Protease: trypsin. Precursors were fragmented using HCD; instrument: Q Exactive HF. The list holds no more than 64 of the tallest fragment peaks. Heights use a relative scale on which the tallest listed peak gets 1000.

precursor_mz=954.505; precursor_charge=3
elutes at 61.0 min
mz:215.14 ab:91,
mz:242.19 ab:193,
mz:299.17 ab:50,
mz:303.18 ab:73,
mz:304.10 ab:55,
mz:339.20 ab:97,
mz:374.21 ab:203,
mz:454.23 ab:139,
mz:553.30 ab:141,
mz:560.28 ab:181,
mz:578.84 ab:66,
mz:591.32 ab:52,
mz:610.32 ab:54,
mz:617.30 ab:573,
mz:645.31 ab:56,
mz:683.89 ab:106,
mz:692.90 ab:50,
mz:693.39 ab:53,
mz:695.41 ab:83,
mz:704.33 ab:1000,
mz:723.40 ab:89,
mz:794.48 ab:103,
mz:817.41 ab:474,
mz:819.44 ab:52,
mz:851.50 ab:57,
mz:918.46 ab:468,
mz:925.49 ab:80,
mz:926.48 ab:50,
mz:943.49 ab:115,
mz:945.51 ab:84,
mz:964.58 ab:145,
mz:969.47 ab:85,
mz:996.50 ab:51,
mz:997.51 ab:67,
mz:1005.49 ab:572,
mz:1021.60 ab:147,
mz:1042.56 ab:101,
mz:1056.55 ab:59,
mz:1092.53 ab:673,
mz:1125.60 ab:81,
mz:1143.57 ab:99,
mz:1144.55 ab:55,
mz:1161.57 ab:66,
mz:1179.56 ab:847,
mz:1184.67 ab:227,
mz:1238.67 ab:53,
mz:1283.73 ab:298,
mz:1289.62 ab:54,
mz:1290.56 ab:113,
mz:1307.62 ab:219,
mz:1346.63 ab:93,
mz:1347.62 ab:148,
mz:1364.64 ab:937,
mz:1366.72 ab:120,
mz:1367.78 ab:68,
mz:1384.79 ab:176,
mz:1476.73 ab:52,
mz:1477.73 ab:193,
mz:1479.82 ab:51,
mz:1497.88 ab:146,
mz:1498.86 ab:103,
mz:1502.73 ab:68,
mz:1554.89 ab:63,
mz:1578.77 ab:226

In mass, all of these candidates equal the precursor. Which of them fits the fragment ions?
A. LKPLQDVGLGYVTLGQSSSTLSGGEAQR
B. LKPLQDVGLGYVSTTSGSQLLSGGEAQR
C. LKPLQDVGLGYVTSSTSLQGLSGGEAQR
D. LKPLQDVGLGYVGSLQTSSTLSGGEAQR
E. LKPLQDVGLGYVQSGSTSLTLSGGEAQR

(A)

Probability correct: 99%
Peak identities:
303.18: y2
374.21: y3
560.28: y5
617.30: y6
704.33: y7
817.41: y8
918.46: y9
1005.49: y10
1092.53: y11
1179.56: y12
1307.62: y13
1364.64: y14
1477.73: y15
1578.77: y16
242.19: b2
695.41: b6
794.48: b7
851.50: b8
964.58: b9
1021.60: b10
1184.67: b11
1283.73: b12
1384.79: b13
692.90: b13^2
1497.88: b14
1554.89: b15
1289.62: y13-H2O
645.31: y13-H2O^2
1346.63: y14-H2O
1347.62: y14-NH3
997.51: y20-NH3^2
339.20: b6-H2O^2
683.89: b13-H2O^2
215.14: int TL
299.17: int LGQ
454.23: int PLQD
553.30: int PLQDV
610.32: int PLQDVG
693.39: b13^2+i